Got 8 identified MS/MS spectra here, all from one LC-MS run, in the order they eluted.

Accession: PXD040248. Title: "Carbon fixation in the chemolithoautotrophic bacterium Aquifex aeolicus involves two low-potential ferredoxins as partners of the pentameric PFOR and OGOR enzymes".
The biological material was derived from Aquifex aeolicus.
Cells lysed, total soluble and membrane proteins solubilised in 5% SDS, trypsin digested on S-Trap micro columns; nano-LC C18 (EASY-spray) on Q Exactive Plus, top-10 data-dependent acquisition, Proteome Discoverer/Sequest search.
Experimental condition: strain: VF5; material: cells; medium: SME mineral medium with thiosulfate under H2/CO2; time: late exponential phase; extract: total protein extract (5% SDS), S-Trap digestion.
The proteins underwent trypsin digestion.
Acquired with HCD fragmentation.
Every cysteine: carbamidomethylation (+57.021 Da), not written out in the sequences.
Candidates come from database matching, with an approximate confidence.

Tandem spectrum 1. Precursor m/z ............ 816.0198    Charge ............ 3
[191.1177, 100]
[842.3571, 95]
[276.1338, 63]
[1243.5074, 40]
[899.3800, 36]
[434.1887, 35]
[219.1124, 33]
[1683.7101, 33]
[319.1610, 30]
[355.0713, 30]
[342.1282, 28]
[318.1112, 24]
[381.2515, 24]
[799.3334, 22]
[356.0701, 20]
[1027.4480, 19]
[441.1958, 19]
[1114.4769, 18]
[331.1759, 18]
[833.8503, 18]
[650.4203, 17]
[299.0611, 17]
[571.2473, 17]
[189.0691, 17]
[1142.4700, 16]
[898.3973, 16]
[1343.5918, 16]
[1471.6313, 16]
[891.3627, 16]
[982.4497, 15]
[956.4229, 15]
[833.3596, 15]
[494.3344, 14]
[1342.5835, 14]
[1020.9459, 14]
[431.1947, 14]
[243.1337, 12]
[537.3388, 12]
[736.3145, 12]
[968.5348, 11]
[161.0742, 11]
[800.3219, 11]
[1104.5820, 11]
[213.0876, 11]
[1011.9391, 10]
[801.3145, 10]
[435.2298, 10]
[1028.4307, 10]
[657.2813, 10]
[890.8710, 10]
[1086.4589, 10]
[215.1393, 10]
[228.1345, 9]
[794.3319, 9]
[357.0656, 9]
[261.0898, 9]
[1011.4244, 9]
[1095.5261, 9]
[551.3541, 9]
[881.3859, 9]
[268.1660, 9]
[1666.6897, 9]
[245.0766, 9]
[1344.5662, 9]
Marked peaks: 191.12: a2+, 842.36: y15++, 276.13: b3+, 1243.51: y11+, 899.38: y16++, 434.19: y4+, 219.11: b2+, 1683.71: y15+, 319.16: y3+, 342.13: int(PDE), 318.11: int(GME), 799.33: y7+, 1027.45: y9+, 441.20: int(PDEV), 1114.48: y20++, 833.85: y15-NH3++, 571.25: y5+, 189.07: int(GM), 1142.47: y10+, 898.40: y8+, 1343.59: y12+ M+1, 1471.63: y13+, 833.36: y15-H2O++, 1342.58: y12+, 431.19: int(GMEL), 243.13: int(EL), 736.31: y13++, 161.07: int(GM-CO), 213.09: int(PD), 890.87: y16-NH3++, 1086.46: b10-H2O+, 215.14: int(EL-CO), 228.13: int(LN), 261.09: int(ME), 1666.69: y15-NH3+, 245.08: int(DE)
Candidate sequences:
1) AFGMELNPDEVTDEVNNHN(+0.98)GDK, 0.98
Theoretical neutral mass: 2445.0390 Da
Protein's organism: Aquifex aeolicus

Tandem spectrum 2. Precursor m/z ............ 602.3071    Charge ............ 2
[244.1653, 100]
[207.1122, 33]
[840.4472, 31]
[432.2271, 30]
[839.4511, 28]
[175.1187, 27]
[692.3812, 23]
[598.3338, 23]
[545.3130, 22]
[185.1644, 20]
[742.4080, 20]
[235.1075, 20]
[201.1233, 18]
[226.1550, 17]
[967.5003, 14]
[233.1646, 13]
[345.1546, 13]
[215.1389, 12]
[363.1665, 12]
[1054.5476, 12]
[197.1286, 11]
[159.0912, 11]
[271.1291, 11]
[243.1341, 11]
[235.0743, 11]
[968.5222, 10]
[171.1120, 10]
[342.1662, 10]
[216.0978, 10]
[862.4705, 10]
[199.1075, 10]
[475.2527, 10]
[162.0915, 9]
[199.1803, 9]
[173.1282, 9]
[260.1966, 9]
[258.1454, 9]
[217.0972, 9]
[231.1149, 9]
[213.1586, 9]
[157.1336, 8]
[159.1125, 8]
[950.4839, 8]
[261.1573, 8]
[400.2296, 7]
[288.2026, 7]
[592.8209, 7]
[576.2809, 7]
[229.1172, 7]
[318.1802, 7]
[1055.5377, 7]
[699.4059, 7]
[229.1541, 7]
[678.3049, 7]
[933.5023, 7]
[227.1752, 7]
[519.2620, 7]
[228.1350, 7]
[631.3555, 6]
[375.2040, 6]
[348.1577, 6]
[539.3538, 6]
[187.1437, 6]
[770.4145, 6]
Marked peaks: 244.17: y2+, 207.11: a2+, 840.45: y7+ M+1, 432.23: y4+, 839.45: y7+, 692.38: y6+, 545.31: y5+, 235.11: b2+, 226.16: y2-H2O+, 967.50: y8+, 345.15: b3-H2O+, 363.17: b3+, 1054.55: y9+, 217.10: b2-H2O+, 950.48: y8-NH3+, 318.18: int(FIG), 519.26: y9-NH3++, 375.20: y3+
Candidate sequences:
1) FSQFFIGMPK via the M+2 peak, 0.90
Theoretical neutral mass: 1200.6002 Da
Protein's organism: Aquifex aeolicus

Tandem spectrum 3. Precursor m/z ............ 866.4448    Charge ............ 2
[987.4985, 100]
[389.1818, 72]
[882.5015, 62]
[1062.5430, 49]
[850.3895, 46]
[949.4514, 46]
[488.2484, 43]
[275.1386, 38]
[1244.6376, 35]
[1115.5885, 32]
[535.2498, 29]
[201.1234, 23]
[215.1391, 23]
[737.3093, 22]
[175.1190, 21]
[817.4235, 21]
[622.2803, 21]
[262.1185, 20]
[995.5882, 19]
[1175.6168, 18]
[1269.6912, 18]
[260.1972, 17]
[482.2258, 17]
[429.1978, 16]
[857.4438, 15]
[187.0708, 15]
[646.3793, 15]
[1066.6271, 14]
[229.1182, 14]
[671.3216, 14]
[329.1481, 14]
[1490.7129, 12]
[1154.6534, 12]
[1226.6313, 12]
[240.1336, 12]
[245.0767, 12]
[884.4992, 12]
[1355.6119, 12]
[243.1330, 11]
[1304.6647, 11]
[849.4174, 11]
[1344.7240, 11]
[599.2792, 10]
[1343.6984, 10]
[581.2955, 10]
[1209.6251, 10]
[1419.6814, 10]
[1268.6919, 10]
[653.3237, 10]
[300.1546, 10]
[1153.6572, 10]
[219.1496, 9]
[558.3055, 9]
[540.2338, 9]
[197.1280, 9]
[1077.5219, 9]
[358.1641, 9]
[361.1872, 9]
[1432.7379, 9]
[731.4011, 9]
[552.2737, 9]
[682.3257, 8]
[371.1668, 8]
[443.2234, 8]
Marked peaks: 987.50: y9+, 389.18: b3+, 488.25: b4+, 275.14: b2+, 1244.64: y11+, 1115.59: y10+, 535.25: b9-NH3++, 260.20: y2+, 857.44: precursor-H2O++, 646.38: y6+, 1226.63: y11-H2O+, 1355.61: b12-H2O+, 599.28: b5-H2O+, 1343.70: y12+, 558.31: y10++, 361.19: a3+, 371.17: b3-H2O+
Candidate sequences:
1) (+27.99)-VFNVEKPEDAESVLK, 0.85
2) something unlisted, 0.15
Theoretical neutral mass: 1730.8727 Da
Protein's organism: Aquifex aeolicus

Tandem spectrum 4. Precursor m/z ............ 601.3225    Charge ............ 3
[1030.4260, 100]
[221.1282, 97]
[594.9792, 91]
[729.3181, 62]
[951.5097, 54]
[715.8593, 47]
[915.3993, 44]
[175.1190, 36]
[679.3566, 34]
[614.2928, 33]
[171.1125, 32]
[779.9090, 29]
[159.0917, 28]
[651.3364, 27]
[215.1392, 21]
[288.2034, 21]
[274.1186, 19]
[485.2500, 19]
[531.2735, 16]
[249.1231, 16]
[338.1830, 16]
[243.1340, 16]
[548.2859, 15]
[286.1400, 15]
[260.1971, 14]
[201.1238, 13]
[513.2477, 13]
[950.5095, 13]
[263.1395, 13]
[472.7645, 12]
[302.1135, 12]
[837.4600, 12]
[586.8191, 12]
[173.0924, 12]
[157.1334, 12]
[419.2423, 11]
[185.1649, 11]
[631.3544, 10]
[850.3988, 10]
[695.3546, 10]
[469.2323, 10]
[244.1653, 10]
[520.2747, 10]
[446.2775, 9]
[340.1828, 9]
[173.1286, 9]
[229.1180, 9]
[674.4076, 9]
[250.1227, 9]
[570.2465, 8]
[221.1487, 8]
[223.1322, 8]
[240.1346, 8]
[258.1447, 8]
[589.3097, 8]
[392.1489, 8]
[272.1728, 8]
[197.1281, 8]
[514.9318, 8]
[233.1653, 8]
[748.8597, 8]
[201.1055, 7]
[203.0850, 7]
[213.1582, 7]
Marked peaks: 594.98: precursor-H2O+++, 715.86: y11++, 175.12: y1+, 779.91: y12++, 651.34: y10++, 215.14: a2+, 288.20: y2+, 243.13: b2+, 472.76: y7++, 586.82: y9++, 520.27: y12+++, 748.86: b12-NH3++
Candidate sequences:
1) ELKEEIDRLEEELR via the M+1 peak, 0.90
Theoretical neutral mass: 1799.9265 Da
Protein's organism: Aquifex aeolicus

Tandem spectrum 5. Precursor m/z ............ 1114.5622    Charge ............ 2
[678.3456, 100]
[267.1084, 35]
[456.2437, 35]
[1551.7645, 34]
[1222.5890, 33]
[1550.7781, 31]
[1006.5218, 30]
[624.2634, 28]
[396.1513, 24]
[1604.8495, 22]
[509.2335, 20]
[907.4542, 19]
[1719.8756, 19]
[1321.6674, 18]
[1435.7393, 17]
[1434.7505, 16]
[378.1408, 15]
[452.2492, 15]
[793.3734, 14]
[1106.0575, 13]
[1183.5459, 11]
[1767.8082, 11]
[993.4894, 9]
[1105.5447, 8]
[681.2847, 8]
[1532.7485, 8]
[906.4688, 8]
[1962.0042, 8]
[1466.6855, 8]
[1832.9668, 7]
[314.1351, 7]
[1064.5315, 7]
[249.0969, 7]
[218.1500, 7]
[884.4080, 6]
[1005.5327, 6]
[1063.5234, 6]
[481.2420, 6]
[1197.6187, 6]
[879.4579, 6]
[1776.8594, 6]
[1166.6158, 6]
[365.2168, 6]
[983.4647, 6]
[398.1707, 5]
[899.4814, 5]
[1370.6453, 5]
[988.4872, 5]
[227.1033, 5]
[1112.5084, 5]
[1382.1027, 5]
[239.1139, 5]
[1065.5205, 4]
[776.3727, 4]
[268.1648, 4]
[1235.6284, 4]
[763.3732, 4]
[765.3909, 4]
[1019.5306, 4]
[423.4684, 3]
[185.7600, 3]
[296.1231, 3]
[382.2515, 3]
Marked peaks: 678.35: y6+, 267.11: b2+, 1222.59: y12+, 1550.78: b15+, 1006.52: b9+, 624.26: b5+, 396.15: b3+, 1604.85: y16+, 509.23: b4+, 907.45: b8+, 1719.88: y17+, 1321.67: y13+, 1435.74: b14+, 1434.75: y14+, 378.14: b3-H2O+, 452.25: y4+, 793.37: y7+, 1106.06: precursor-NH3++, 993.49: y9+, 1105.54: precursor-H2O++, 681.28: b6+, 1532.75: b15-H2O+, 906.47: y8+, 1962.00: y19+, 1832.97: y18+, 314.14: int(PES), 1064.53: y10+, 249.10: b2-H2O+, 218.15: y2+, 481.24: a4+, 879.46: a8+, 1776.86: b17+, 365.22: y3+, 227.10: int(PE), 239.11: a2+, 1235.63: b12+, 296.12: int(PES-H2O)
Candidate sequences:
1) HEEIN(+0.98)GLLVGTASLDPESFAK, 0.99
Theoretical neutral mass: 2227.1008 Da
Protein's organism: Aquifex aeolicus

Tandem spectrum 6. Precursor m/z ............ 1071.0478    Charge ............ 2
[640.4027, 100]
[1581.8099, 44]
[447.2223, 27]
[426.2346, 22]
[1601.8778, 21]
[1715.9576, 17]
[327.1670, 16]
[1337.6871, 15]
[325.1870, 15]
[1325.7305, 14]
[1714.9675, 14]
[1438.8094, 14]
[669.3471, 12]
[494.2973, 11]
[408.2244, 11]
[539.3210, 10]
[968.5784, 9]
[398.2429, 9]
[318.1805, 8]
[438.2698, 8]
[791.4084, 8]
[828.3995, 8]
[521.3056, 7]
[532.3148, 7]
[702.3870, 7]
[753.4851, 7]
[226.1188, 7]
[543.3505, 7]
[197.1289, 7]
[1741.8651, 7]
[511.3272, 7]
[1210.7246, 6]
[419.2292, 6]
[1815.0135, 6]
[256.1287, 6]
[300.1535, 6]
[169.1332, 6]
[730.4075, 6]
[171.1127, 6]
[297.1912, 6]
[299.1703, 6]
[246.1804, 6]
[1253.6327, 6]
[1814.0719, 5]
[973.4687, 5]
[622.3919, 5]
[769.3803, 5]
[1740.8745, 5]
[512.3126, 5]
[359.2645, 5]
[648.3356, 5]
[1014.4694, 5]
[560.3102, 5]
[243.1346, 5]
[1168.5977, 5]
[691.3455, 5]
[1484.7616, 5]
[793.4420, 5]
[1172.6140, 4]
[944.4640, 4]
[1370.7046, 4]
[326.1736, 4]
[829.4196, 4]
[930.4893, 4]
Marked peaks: 1581.81: y14+, 447.22: b4+, 1337.69: y12+, 669.35: y12++, 318.18: b3+, 791.41: y14++, 828.40: y7+, 532.31: a5+, 419.23: a4+, 300.15: int(GIE), 1014.47: y9+, 560.31: b5+, 691.35: y6+, 1484.76: y13+
Candidate sequences:
1) FGIEIPFPIIADHNMEVAK, 0.90
Theoretical neutral mass: 2140.1027 Da
Protein's organism: Aquifex aeolicus

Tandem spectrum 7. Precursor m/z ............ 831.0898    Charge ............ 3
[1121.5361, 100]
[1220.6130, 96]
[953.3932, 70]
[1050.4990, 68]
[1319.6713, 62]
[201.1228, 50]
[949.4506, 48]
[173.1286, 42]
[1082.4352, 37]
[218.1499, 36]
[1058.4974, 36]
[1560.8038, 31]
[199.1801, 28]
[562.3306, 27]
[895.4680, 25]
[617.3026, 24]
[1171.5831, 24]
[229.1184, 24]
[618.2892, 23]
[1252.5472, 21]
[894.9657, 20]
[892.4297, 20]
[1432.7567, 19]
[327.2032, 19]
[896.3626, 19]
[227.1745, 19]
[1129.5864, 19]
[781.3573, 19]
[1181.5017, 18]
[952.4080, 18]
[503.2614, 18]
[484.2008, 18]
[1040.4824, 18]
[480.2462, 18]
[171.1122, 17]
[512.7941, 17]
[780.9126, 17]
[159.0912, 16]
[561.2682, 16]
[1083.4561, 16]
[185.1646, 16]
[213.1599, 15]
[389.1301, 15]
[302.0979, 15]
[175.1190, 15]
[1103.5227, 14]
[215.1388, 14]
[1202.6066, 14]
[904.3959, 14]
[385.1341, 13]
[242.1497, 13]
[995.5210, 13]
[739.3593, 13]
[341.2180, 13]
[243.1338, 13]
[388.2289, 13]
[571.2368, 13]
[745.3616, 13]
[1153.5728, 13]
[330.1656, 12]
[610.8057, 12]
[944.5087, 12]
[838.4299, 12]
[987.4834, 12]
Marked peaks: 1121.54: y10+, 1220.61: y11+, 1050.50: y9+, 1319.67: y12+, 201.12: b2+, 949.45: y8+, 173.13: a2+, 218.15: y2+, 1058.50: b11+, 1560.80: y15+, 895.47: y17++ M+1, 617.30: y5+, 1171.58: b12+, 229.12: int(VE), 894.97: y17++, 892.43: y7+, 1432.76: y13+, 484.20: b5-H2O+, 1040.48: b11-H2O+, 480.25: y4+, 171.11: int(VA), 780.91: y15++, 561.27: y10++, 185.16: int(IV-CO), 213.16: int(IV), 389.13: int(SN(+0.98)GE), 302.10: int(N(+0.98)GE), 1103.52: y10-H2O+, 242.15: int(GAI), 341.22: int(VGAI), 745.36: y6+, 1153.57: b12-H2O+, 330.17: int(ETV), 610.81: y11++, 944.51: y18++
Candidate sequences:
1) LSN(+0.98)GETVEVGAIVVATGFQHFDAK via the M+1 peak, 0.90
Theoretical neutral mass: 2489.2438 Da
Protein's organism: Aquifex aeolicus

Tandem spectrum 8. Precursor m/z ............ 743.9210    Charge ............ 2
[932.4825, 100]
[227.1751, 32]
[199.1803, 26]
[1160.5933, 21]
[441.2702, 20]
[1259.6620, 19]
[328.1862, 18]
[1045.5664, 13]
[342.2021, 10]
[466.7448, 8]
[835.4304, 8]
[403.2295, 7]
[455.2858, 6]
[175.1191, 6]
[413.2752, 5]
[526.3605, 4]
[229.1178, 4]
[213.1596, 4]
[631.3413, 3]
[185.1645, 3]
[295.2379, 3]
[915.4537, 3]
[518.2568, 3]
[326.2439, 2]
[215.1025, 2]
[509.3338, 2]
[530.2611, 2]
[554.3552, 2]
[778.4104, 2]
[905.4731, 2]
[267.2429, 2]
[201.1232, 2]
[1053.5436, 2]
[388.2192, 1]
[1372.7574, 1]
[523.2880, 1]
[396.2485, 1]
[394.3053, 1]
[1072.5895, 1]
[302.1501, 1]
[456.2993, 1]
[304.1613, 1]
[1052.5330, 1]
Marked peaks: 932.48: y8+, 227.18: b2+, 199.18: a2+, 1160.59: y10+, 441.27: b4+, 1259.66: y11+, 328.19: int(LVD), 1045.57: y9+, 466.74: y8++, 835.43: y7+, 403.23: y3+, 175.12: y1+, 413.28: a4+, 526.36: a5+, 229.12: int(DL), 213.16: int(LV), 631.34: y5+, 185.16: int(LV-CO), 915.45: y8-NH3+, 518.26: y4+, 326.24: b3+, 215.10: int(VD), 530.26: int(PGFLD), 554.36: b5+, 778.41: y6+, 201.12: int(DL-CO), 1372.76: y12+, 523.29: y9++, 302.15: int(PGF), 304.16: y2+
Candidate sequences:
1) ILVDLPGFLDVER via the M+1 peak, 0.99
Theoretical neutral mass: 1484.8239 Da
Protein's organism: Aquifex aeolicus